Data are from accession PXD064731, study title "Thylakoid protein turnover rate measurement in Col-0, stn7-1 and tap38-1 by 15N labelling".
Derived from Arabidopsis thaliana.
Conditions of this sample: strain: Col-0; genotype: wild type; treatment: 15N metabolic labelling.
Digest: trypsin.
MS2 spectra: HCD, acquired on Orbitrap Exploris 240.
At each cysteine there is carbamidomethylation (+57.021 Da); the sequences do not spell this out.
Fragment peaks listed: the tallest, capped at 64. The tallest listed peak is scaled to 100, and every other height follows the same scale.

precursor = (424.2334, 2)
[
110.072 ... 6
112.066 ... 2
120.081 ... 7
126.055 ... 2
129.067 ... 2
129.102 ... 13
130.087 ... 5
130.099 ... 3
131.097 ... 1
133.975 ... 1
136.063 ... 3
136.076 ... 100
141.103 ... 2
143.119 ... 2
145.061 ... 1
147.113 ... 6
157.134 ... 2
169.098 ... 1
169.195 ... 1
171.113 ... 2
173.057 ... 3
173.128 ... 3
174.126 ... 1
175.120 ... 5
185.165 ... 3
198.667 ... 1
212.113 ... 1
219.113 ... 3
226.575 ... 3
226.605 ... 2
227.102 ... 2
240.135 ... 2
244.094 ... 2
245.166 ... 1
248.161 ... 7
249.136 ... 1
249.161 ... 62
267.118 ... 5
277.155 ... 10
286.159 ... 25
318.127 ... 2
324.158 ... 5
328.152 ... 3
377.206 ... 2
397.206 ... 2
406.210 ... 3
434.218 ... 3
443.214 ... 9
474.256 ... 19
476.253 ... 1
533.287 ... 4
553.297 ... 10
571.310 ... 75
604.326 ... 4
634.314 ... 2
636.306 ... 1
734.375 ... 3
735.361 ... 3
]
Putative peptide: LYPPETK - 95%
PTMs: none
Precursor error: +4.2 ppm
Intensity explained: 76%
Bond coverage: 6 of 6
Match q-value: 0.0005
Stretches of unproven order: none
Explained peaks: 129.10 is y1-H2O | 130.09 is y1-NH3 | 136.08 is imm(Y) | 147.11 is y1 | 227.10 is int PE | 248.16 is y2 | 249.16 is a2 | 277.16 is b2 | 286.16 is y5^2+ | 324.16 is int PPE | 328.15 is int PET | 377.21 is y3 | 474.26 is y4 | 553.30 is y5-H2O | 571.31 is y5 | 734.38 is y6